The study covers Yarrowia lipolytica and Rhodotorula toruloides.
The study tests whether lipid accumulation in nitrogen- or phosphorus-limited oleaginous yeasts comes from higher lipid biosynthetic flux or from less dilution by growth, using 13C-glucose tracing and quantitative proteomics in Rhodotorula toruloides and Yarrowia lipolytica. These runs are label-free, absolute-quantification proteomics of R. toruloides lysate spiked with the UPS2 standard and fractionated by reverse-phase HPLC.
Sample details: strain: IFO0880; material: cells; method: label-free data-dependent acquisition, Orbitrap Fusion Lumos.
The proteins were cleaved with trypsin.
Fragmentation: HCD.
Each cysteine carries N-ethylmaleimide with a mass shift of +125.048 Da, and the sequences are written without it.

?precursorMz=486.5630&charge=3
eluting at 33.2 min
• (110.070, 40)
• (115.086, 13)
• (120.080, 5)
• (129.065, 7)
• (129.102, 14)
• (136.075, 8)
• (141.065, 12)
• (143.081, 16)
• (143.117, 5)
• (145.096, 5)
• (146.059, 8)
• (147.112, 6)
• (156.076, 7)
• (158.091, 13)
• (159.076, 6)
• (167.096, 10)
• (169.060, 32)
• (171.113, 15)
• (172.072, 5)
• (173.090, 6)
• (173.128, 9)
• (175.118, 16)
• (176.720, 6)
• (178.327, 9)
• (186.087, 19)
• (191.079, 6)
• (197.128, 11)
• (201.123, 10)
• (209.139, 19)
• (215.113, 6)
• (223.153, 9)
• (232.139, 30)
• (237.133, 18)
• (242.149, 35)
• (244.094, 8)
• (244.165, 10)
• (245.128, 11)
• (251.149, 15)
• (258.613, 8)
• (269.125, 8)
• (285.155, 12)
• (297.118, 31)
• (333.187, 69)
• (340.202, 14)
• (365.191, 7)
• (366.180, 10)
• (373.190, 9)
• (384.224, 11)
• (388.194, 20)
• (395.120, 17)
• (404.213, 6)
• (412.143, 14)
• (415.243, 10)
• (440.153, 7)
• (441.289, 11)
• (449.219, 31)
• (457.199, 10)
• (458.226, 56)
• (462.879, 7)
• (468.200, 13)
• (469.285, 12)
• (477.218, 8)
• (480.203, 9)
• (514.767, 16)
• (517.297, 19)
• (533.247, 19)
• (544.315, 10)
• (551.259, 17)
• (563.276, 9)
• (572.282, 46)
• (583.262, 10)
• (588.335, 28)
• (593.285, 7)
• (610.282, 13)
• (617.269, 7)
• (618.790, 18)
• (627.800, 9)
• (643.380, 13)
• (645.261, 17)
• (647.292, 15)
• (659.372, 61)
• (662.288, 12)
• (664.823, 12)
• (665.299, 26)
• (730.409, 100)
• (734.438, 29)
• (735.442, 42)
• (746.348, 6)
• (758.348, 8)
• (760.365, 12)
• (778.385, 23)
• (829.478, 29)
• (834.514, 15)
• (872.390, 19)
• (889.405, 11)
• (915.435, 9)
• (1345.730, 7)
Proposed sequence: EGQDIHINW[Dioxidation]TGR
Match confidence: 90%
Mods: dioxidation on W9; Theoretical neutral mass: 1456.6695 Da; Precursor error: -1.6 ppm; Backbone bonds with an ion: 10 of 11; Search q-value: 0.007; Neutral mass: 1456.667 Da; Order not fixed by the main ion series: G2-Q3
Fragment ions:
110.070  H immonium
158.091  y1-NH3
159.076  a2
167.096  y3^2
169.060  b2-H2O
175.118  y1
215.113  y2-NH3
232.139  y2
297.118  b3-H2O
333.187  y3
365.191  int(HIN)
388.194  b7-H2O^2
412.143  b4-H2O
449.219  y7-H2O^2
458.226  y7^2
514.767  y8^2
533.247  y4-H2O
551.259  y4
563.276  y9-H2O^2
572.282  y9^2
583.262  int(HINW[Dioxidation])
627.800  y10-NH3^2
647.292  y5-H2O
662.288  b6-H2O
664.823  y11^2
665.299  y5
760.365  y6-H2O
778.385  y6
889.405  b8-H2O
915.435  y7